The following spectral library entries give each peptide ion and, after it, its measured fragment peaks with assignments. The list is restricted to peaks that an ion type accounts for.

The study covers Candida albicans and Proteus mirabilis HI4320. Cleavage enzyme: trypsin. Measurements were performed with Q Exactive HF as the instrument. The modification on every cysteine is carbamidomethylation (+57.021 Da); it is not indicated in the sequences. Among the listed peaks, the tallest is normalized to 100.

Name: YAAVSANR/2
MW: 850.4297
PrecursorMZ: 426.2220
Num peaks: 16
136.076 100 imm(Y)
158.093 8 y1-NH3
175.119 20 y1
207.112 46 a2
235.108 28 b2
258.146 4 int(AVS)
272.135 8 y2-NH3
306.143 8 b3
360.203 4 y3
430.208 4 y4-NH3
447.231 31 y4
546.300 17 y5
599.328 4 y6-H2O
600.310 8 y6-NH3
617.336 41 y6
688.381 16 y7
Estimated confidence: 99%